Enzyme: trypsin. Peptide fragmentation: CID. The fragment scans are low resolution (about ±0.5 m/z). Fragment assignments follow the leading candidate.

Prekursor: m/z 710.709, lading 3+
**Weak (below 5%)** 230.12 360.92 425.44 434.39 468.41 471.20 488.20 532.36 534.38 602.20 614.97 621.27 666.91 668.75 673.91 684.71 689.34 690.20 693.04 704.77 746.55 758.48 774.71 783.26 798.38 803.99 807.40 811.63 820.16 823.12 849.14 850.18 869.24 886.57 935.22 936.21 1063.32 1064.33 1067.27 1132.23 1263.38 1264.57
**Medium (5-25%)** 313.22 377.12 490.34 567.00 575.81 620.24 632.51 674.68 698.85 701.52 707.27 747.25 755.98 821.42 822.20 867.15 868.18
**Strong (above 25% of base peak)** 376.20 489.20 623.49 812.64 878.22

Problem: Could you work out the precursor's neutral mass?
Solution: In daltons, 2129.105, from (m/z − 1.00728) × 3.

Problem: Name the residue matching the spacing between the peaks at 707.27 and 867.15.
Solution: Gap of 159.88 observed, consistent with residue mass 160.03 for cysteine (C) with carbamidomethylation.

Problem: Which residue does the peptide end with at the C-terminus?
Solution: K, that is, lysine.

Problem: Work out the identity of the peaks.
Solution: 376.20 [y(1) +K[TMT6plex]]; 620.24 [y(3) +ML]; 707.27 [y(4) +S]; 867.15 [y(5) +C[Carbamidomethyl]]; 935.22 [b(6)]; 1063.32 [b(7) +Q]; 575.81 [b(8)++ +S]; 1263.38 [b(9) +L]; 632.51 [b(9)++]; 755.98 [b(11)++ +C[Carbamidomethyl]S]; 878.22 [b(13)++ +ML]; 689.34 [y(4)-H2O]; 623.49 [b(9)-H2O++]; 489.20 [y(2) or b(3)]; 747.25 [b(11)-H2O++ or b(11)-NH3++]; 821.42 [y(11)++ or b(12)++]; 377.12 [y(1) iso1]; 621.27 [y(3) iso1]; 868.18 [y(5) iso1]; 936.21 [b(6) iso1]

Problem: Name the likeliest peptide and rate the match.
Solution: [TMT6plex]-DGSWFIQSLC[Carbamidomethyl]SMLK[TMT6plex] (confidence 99%)

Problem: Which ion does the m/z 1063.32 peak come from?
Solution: m/z 1063.32 is due to b(7), that is, the first 7 residues (DGSWFIQ), charge 1+.

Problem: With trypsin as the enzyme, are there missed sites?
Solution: Zero missed sites.

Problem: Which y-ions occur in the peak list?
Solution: y1, y3, y4 and y5.